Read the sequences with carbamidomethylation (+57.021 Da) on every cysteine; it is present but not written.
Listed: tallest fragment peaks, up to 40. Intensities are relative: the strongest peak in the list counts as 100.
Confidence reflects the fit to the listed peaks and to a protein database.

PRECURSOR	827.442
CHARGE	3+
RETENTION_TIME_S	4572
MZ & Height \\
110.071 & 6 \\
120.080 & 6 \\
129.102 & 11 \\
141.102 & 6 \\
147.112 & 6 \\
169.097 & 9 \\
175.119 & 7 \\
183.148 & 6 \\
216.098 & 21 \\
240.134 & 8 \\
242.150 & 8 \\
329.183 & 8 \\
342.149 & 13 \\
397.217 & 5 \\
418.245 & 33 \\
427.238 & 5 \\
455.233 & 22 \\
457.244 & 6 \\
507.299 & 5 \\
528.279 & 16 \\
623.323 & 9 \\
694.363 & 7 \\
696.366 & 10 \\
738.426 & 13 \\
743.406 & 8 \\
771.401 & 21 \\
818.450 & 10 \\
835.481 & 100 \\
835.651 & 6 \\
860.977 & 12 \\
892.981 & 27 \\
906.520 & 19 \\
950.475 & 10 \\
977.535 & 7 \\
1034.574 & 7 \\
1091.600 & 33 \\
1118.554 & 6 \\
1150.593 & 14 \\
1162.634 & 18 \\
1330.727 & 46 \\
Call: SQLQAPAPPM[Oxidation]IPAAGGAAPPLQQPR (99%)
Modifications: oxidation on M10
Elemental formula: C109H178N32O32S
Bonds covered: 13 of 24
Protein: Transport protein Sec24, putative (TGME49_277000, A0A125YZT1)
Location: 993-1017
Order not shown by the fragments: S1-Q2, P6-A7, P8-I11, P12-A13, G16-A17, P20-P24
Labelled peaks: y7 = 835.481; y14 = 1330.727; y7++ = 418.245; y11 = 1091.600; y18++ = 892.981; internal PPM[Oxidation]I = 455.233; b2 = 216.098; y8 = 906.520; y12 = 1162.634; b5 = 528.279; b11 = 1150.593; internal PPM[Oxidation] = 342.149; y6 = 738.426; y18-CH4SO++ = 860.977; y7-NH3 = 818.450; b7 = 696.366; internal AP = 169.097; internal PAPPM[Oxidation]I = 623.323; internal APA = 240.134; b3 = 329.183; internal QL = 242.150; y10 = 1034.574; y1 = 175.119; internal AP-CO = 141.102; b4 = 457.244

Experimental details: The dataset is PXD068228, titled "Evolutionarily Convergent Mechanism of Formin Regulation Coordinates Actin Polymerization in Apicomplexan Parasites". Sample source (organism): Toxoplasma gondii ME49. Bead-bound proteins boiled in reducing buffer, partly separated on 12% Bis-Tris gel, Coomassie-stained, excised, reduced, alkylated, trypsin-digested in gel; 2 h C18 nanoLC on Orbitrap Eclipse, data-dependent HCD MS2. Conditions of this sample: strain: ME49; extract: in-gel tryptic digest. The protease used was trypsin. Tandem mass spectra were obtained on Orbitrap Eclipse.